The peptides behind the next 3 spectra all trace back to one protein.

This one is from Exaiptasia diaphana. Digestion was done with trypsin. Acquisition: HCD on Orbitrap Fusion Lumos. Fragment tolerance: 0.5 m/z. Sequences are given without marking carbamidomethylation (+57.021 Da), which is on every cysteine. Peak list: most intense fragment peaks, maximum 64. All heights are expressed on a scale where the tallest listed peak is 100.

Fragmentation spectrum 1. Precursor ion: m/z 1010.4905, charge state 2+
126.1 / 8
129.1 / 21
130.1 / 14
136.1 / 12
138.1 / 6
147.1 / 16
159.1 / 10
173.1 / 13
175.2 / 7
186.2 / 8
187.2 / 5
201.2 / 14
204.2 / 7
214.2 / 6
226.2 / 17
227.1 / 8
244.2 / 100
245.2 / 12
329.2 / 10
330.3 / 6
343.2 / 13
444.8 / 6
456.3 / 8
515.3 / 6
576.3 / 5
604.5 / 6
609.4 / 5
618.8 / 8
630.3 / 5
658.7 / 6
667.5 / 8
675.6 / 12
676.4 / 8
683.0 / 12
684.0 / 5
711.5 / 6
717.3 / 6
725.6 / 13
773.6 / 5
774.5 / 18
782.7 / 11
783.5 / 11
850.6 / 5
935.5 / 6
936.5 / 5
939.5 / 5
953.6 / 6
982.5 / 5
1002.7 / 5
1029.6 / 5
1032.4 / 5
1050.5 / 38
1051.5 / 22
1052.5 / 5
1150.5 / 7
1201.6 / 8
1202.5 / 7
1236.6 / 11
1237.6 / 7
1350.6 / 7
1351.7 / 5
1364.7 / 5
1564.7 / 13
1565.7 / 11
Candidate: SLYGDRENDWNVDLVPK
Confidence in the match: 99%
Peak labels:
* 147.1 = y1
* 244.2 = y2
* 343.2 = y3
* 456.3 = y4
* 201.2 = b2
* 935.5 = b8
* 1050.5 = b9
* 1236.6 = b10
* 618.8 = b10^2+
* 1350.6 = b11
* 725.6 = b12^2+
* 1564.7 = b13
* 129.1 = y1-H2O
* 226.2 = y2-H2O
* 953.6 = y8-NH3
* 1032.4 = b9-H2O
* 173.1 = a2
* 136.1 = imm Y
* 159.1 = imm W
* 1051.5 = b9 iso1
* 1237.6 = b10 iso1
* 1351.7 = b11 iso1
* 1565.7 = b13 iso1

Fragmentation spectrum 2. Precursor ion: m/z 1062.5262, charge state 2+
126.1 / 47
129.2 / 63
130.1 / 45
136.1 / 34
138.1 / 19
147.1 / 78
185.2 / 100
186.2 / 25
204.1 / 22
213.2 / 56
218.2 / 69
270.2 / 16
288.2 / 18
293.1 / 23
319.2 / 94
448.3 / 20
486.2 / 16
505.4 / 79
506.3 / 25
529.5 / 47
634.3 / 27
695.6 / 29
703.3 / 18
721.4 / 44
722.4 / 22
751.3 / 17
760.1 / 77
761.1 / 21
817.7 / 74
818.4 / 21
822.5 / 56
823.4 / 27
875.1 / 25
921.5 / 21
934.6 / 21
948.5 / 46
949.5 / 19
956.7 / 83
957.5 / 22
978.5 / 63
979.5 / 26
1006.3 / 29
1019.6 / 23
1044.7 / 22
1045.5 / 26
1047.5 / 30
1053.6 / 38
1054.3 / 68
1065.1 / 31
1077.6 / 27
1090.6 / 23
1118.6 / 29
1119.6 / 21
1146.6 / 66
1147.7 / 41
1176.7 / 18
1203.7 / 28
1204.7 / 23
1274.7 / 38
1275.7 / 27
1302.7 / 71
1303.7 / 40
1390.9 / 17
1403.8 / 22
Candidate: IVYDDEGRVVGVTSEGETAK
Confidence in the match: 99%
Peak labels:
* 147.1 = y1
* 218.2 = y2
* 319.2 = y3
* 448.3 = y4
* 505.4 = y5
* 634.3 = y6
* 721.4 = y7
* 822.5 = y8
* 921.5 = y9
* 978.5 = y10
* 1077.6 = y11
* 1176.7 = y12
* 695.6 = y14^2+
* 760.1 = y15^2+
* 817.7 = y16^2+
* 875.1 = y17^2+
* 956.7 = y18^2+
* 1006.3 = y19^2+
* 213.2 = b2
* 948.5 = b8
* 1047.5 = b9
* 1146.6 = b10
* 1203.7 = b11
* 1302.7 = b12
* 1403.8 = b13
* 129.2 = y1-H2O
* 703.3 = y7-H2O
* 185.2 = a2
* 1019.6 = a9
* 1118.6 = a10
* 1053.6 = prec-H2O^2+
* 136.1 = imm Y
* 506.3 = y5 iso1
* 722.4 = y7 iso1
* 823.4 = y8 iso1
* 949.5 = b8 iso1
* 979.5 = y10 iso1
* 1147.7 = b10 iso1
* 1204.7 = b11 iso1
* 1303.7 = b12 iso1

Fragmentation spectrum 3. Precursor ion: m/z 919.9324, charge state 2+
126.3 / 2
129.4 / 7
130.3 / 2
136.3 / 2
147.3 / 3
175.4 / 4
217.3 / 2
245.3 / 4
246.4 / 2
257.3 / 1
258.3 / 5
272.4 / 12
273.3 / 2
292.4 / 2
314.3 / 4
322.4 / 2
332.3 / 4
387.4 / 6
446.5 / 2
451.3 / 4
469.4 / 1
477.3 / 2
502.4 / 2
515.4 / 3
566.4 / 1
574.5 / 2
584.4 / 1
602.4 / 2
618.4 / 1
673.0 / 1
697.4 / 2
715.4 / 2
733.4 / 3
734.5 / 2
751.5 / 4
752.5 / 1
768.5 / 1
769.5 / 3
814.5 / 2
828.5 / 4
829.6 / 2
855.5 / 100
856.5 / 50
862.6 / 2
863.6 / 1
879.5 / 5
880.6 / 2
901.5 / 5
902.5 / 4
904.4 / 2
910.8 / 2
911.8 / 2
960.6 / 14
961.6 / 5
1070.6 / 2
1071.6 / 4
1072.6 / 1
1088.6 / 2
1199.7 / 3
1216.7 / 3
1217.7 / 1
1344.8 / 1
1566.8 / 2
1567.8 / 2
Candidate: DESYKQQPCEQSLVK
Confidence in the match: 99%
Peak labels:
* 147.3 = y1
* 446.5 = y4
* 574.5 = y5
* 960.6 = y8
* 1088.6 = y9
* 1216.7 = y10
* 245.3 = b2
* 332.3 = b3
* 751.5 = b6
* 879.5 = b7
* 1071.6 = y9-NH3
* 1199.7 = y10-NH3
* 314.3 = b3-H2O
* 477.3 = b4-H2O
* 733.4 = b6-H2O
* 136.3 = imm Y
* 752.5 = b6 iso1
* 880.6 = b7 iso1
* 961.6 = y8 iso1
* 1072.6 = y9-NH3 iso1
* 1217.7 = y10 iso1

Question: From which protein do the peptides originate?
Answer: Rab GDP dissociation inhibitor (A0A913XNJ2).

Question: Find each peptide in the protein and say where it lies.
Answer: SLYGDRENDWNVDLVPK (72-88), DESYKQQPCEQSLVK (203-217), IVYDDEGRVVGVTSEGETAK (267-286).

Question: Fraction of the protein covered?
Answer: 12%, that is 52 of 451 residues.